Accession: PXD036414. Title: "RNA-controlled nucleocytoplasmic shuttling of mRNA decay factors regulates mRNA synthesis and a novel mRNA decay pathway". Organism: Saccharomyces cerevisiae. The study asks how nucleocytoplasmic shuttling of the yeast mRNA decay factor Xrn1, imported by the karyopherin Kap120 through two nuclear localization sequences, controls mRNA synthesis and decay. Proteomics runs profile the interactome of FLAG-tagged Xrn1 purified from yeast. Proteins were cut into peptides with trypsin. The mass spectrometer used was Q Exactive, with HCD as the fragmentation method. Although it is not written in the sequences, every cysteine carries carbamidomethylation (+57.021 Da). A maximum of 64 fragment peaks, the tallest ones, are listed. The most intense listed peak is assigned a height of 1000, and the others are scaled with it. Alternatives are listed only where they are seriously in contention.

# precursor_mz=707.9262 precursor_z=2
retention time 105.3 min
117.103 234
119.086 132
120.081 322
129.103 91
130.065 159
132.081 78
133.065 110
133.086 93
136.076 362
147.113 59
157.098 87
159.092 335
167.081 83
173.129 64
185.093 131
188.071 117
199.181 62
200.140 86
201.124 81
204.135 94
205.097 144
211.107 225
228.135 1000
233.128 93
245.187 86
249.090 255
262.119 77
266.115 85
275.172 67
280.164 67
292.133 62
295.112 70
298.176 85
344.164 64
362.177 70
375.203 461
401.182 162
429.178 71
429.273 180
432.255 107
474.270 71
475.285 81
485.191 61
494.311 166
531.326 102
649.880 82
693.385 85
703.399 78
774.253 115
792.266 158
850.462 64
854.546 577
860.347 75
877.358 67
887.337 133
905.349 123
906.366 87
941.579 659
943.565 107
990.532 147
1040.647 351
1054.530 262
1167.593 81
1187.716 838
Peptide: VQFVSPLIVVTGR (0.99)
Calculated monoisotopic mass: 1413.8344 Da
Error: +2.4 ppm
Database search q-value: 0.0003
Precursor neutral mass: 1413.838 Da
Assigned peaks:
117.103 234 <unknown>
119.086 132 <unknown>
120.081 322 <imm(F)>
129.103 91 <unknown>
130.065 159 <unknown>
132.081 78 <unknown>
133.065 110 <unknown>
133.086 93 <unknown>
136.076 362 <unknown>
147.113 59 <unknown>
157.098 87 <internal-SP-CO>
159.092 335 <unknown>
167.081 83 <internal-SP-H2O>
173.129 64 <internal-VT-CO>
185.093 131 <internal-SP>
188.071 117 <unknown>
199.181 62 <unknown>
200.140 86 <a2>
201.124 81 <internal-VT>
204.135 94 <unknown>
205.097 144 <unknown>
211.107 225 <b2-NH3>
228.135 1000 <b2>
233.128 93 <unknown>
245.187 86 <unknown>
249.090 255 <unknown>
262.119 77 <unknown>
266.115 85 <unknown>
275.172 67 <unknown>
280.164 67 <internal-SPL-H2O>
292.133 62 <unknown>
295.112 70 <unknown>
298.176 85 <internal-SPL>
344.164 64 <unknown>
362.177 70 <unknown>
375.203 461 <b3>
401.182 162 <unknown>
429.178 71 <unknown>
429.273 180 <unknown>
432.255 107 <y4>
474.270 71 <b4>
475.285 81 <unknown>
485.191 61 <unknown>
494.311 166 <unknown>
531.326 102 <y5>
649.880 82 <y12-NH3++>
693.385 85 <unknown>
703.399 78 <unknown>
774.253 115 <unknown>
792.266 158 <unknown>
850.462 64 <unknown>
854.546 577 <y8>
860.347 75 <unknown>
877.358 67 <unknown>
887.337 133 <unknown>
905.349 123 <unknown>
906.366 87 <unknown>
941.579 659 <y9>
943.565 107 <unknown>
990.532 147 <unknown>
1040.647 351 <y10>
1054.530 262 <unknown>
1167.593 81 <unknown>
1187.716 838 <y11>